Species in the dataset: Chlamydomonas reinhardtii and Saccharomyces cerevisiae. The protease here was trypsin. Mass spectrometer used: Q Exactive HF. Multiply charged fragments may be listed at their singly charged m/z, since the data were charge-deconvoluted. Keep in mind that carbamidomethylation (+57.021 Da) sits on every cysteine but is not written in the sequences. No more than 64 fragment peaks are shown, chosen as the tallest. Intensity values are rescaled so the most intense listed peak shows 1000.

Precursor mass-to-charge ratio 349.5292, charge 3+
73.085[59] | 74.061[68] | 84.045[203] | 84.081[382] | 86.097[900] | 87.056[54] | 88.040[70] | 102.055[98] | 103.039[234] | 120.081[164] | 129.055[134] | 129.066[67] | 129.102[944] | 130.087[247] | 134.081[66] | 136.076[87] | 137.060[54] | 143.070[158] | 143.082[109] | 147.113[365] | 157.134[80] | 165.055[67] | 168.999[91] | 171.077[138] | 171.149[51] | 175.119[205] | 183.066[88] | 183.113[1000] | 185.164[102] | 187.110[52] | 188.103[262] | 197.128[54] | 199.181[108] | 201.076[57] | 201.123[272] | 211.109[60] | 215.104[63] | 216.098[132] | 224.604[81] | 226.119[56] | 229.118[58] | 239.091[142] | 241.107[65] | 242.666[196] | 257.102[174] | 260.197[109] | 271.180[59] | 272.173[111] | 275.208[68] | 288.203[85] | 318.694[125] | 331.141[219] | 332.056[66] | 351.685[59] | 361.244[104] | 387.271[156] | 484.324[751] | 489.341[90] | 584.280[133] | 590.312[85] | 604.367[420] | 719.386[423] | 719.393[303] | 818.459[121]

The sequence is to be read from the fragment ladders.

Neutral precursor mass: 1045.566 Da, from m/z 349.5292 at charge 3+.

With water plus a proton (19.018) as the starting point, the y ladder from the C-terminus reads:
y1 147.113: +128.095 = K
y2 260.197: +113.084 = L/I
y3 361.244: +101.047 = T
y4 489.341: +128.097 = K
y5 604.367: +115.026 = D
y6 719.393: +115.026 = D
y7 818.459: +99.066 = V
Mass difference, last y ion to MH+: 228.11 = a gap that may be D + L/I, or E + V (this step gives no order)

The steps fix {228.11}VDDKTLK, where a mass stands for residues that they leave open. Mass does not tell L from I, so L stands for either.

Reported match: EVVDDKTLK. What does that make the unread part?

EV weighs 228.111, for the gap of 228.11.
Whole peptide: calculated 1045.566 Da, measured 1045.566.

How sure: very high, 99%
Marked peaks:
m/z 74.061: y1^2
m/z 84.045: Imm-E-18
m/z 84.081: Imm-K-17
m/z 86.097: Imm-L/I
m/z 88.040: Imm-D
m/z 102.055: a1
m/z 129.102: y1-18
m/z 130.087: y1-17
m/z 147.113: y1
m/z 201.123: a2
m/z 211.109: b2-18
m/z 229.118: b2
m/z 260.197: y2
m/z 351.685: y6-17^2
m/z 361.244: y3
m/z 489.341: y4
m/z 604.367: y5
m/z 719.393: y6
m/z 818.459: y7